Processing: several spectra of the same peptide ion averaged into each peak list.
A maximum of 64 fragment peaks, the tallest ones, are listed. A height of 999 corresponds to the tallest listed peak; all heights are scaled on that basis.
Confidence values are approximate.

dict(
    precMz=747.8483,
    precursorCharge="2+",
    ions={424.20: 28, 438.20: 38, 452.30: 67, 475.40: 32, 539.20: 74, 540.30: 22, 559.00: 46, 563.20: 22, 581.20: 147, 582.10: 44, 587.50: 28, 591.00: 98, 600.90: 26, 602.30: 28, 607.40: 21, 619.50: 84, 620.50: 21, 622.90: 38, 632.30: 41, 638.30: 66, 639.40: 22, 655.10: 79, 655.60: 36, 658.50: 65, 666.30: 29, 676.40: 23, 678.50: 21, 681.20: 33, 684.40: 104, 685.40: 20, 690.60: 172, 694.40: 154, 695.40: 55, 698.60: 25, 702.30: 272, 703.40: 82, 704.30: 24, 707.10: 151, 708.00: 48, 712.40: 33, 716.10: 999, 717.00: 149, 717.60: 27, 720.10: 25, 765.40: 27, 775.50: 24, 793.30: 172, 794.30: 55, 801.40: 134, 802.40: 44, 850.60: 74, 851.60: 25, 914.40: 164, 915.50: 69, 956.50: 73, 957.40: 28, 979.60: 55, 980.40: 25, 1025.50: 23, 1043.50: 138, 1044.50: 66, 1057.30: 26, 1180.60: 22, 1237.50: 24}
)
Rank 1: DAAGHELVYTGM[+15.9949]SK
How sure: 99%
Molecular formula: C63H99N17O23S
Intensity explained: 49%
Backbone bonds with an ion: 9 of 13
Protein match: Leucine--tRNA ligase (leuS, P07813)
Position in protein: 606-619
Species: Escherichia coli
Order not shown by the fragments: G11-K14
Annotation: 438.20 [y4], 539.20 [y5], 702.30 [y6], 801.40 [y7], 914.40 [y8], 1043.50 [y9], 1180.60 [y10], 591.00 [y10++], 1237.50 [y11], 619.50 [y11++], 690.60 [y13++], 452.30 [b5], 581.20 [b6], 694.40 [b7], 793.30 [b8], 956.50 [b9], 1025.50 [y9-H2O], 563.20 [b6-H2O], 424.20 [a5], 765.40 [a8], 540.30 [y5 13C], 582.10 [b6 13C], 695.40 [b7 13C], 703.40 [y6 13C], 794.30 [b8 13C], 802.40 [y7 13C], 915.50 [y8 13C], 957.40 [b9 13C], 1044.50 [y9 13C]

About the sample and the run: Organism: Escherichia coli. Method used for fragmentation: CID. Fragment masses are of low resolution, good to about 0.5 m/z.